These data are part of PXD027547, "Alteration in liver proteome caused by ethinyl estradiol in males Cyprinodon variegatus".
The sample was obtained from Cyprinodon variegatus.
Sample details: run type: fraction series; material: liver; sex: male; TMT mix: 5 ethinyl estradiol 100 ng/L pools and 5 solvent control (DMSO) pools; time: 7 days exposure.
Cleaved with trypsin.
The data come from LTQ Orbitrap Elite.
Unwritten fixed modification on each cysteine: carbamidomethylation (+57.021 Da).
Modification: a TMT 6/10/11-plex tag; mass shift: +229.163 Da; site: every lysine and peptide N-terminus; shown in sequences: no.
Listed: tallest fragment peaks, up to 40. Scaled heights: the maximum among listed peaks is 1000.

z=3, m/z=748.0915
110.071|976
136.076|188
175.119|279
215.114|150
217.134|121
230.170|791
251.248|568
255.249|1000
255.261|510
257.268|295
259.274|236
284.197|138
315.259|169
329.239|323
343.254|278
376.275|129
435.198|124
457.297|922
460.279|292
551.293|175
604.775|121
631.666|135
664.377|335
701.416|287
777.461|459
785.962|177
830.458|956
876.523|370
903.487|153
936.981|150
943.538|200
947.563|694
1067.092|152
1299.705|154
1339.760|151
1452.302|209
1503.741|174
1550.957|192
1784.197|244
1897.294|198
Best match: INPFELTNHAVLLVGYGR
Confidence: firm, 99%
Competing matches: none
PTMs: only the fixed ones
Elemental formula: C101[13C]4H165N26[15N]O27
Theoretical neutral mass: 2241.2473 Da
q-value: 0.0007
Protein match: Dipeptidyl peptidase 1 (A0A3Q2G0X3)
Location: 389-406
Precursor neutral mass: 2241.253 Da
Peaks accounted for:
- imm H, 110.071
- imm Y, 136.076
- y1, 175.119
- y2-NH3, 215.114
- cleaved tag, 230.170
- internal AVL, 284.197
- a1, 315.259
- b1, 343.254
- y4-NH3, 435.198
- b2, 457.297
- y5, 551.293
- y6, 664.377
- b4, 701.416
- y7, 777.461
- b5, 830.458
- y8, 876.523
- b6, 943.538
- y9, 947.563
- y12, 1299.705